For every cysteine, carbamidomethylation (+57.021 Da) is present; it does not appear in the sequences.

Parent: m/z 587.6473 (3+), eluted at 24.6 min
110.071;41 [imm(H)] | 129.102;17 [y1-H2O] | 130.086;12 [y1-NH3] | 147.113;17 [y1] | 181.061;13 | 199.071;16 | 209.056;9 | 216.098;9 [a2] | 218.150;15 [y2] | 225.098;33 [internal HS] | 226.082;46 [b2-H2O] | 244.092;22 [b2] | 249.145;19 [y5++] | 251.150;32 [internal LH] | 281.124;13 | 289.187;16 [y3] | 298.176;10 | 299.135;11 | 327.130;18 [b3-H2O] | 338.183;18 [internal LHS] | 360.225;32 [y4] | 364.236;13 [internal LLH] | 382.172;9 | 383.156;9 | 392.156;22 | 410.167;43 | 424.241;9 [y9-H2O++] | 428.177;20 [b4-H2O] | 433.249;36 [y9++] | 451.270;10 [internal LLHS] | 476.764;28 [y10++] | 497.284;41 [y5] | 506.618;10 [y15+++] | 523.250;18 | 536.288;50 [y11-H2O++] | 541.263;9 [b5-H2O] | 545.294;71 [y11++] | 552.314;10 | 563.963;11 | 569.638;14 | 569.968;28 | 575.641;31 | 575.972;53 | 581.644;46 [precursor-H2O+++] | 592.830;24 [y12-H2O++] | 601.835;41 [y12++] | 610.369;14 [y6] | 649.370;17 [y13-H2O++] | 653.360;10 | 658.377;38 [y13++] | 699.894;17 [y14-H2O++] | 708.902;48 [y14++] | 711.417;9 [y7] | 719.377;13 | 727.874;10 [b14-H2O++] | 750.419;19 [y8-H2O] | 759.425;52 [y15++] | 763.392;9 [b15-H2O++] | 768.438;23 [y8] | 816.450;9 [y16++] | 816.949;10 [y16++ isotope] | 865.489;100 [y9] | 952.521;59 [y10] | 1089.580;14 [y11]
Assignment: ENTTLLHSPGTLHAAAK (secure)
PTMs: none
Formula: C76H125N23O25
Theoretical neutral mass: 1759.9217 Da
Precursor error: -0.9 ppm
Matched intensity: 78%
Precursor neutral mass: 1759.920 Da

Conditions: Recorded for this sample: run type: standard. Fragmentation technique: HCD. The peptides are synthetic standards.